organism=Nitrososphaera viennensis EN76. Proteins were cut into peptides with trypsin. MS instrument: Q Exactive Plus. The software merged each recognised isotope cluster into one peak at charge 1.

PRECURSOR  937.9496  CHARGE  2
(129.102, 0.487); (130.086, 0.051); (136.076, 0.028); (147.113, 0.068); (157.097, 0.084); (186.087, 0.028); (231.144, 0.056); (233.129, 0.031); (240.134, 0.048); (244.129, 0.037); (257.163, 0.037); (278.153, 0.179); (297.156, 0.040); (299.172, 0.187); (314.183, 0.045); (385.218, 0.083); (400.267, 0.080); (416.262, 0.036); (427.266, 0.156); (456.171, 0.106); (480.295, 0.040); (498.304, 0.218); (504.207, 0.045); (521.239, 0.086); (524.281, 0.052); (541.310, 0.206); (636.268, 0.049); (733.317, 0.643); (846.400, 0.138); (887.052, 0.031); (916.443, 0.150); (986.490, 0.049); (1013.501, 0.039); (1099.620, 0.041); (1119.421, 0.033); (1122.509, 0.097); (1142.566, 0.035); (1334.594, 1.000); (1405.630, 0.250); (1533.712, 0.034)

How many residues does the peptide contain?
16 residues long.

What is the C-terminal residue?
K, that is, lysine.

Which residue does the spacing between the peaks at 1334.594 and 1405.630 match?
For a gap of 71.036, the match is alanine (A), with residue mass 71.037.

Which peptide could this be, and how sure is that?
(carb)-IGQKAPDFELPDQDMK (probable)

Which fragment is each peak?
y1 = 147.11 | y2 = 278.15 | y4 = 521.24 | y5 = 636.27 | y6 = 733.32 | y7 = 846.40 | y9 = 1122.51 | y11 = 1334.59 | y12 = 1405.63 | y13 = 1533.71 | b1 = 157.10 | b5 = 541.31 | y1-NH3 = 130.09 | y4-NH3 = 504.21 | b5-NH3 = 524.28 | a1 = 129.10 | a3 = 314.18 | int. GQ = 186.09 | int. QK = 257.16 | int. GQKA = 385.22 | int. PDQD = 456.17

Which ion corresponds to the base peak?
m/z 1334.594 is due to y11, that is, the last 11 residues (PDFELPDQDMK), charge 1+.

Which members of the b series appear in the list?
b1 and b5.